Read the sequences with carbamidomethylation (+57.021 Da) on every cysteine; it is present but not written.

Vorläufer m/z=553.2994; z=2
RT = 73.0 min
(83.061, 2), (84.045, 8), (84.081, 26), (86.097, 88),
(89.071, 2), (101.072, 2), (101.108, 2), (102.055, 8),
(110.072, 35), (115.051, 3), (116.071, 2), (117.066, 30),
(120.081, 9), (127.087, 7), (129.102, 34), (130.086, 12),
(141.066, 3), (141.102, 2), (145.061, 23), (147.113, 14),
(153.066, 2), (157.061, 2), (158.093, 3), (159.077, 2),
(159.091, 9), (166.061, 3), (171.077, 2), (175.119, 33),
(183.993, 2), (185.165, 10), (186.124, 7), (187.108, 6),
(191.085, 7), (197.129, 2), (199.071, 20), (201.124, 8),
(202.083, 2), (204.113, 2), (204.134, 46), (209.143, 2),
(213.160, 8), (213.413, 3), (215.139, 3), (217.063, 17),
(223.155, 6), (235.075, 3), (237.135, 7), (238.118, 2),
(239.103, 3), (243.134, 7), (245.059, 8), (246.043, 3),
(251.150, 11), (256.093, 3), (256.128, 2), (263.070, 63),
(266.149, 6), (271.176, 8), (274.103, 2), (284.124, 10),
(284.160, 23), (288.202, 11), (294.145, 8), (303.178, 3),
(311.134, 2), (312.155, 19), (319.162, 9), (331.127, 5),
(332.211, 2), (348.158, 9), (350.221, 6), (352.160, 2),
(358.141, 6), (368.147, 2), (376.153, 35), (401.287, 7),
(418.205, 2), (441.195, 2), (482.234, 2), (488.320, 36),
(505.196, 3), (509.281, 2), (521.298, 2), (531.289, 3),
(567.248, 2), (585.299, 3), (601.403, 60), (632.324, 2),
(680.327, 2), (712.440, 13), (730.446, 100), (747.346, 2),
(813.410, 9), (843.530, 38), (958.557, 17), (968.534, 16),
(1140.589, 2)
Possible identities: {"M[+15.9949]DIELSLLR": 0.99}
Modifications: oxidation on M1
Formula: C47H84N12O16S
Share of listed intensity explained: 55%
Bonds covered: 8 of 8
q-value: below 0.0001
Measured neutral mass: 1104.584 Da
Residues the ladder does not order: none
Annotation: y1 +R (175.119), y2 +L (288.202), y3 +L (401.287), y4 +S (488.320), y5 +L (601.403), y6 +E (730.446), y7 +I (843.530), y8 +D (958.557), b2 +M[+15.9949]D (263.070), b3 +I (376.153), b4 +E (505.196), y1-NH3 (158.093), y2-NH3 (271.176), y6-H2O (712.440), b2-CH4SO (199.071), b2-H2O (245.059), b3-CH4SO (312.155), b3-H2O (358.141), b4-CH4SO (441.195), a2 (235.075), a3 (348.158), precursor-CH4SO²⁺ (521.298), int. LS (201.124), int. IE-CO (215.139), int. IE (243.134), imm(E-H2O) (84.045), imm(L/I) (86.097), imm(E) (102.055)

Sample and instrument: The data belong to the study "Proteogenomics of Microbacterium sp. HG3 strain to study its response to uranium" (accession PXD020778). Sample origin: Microbacterium sp. Recorded for this sample: strain: HG3. Protein cleavage by trypsin. MS used: Q Exactive HF.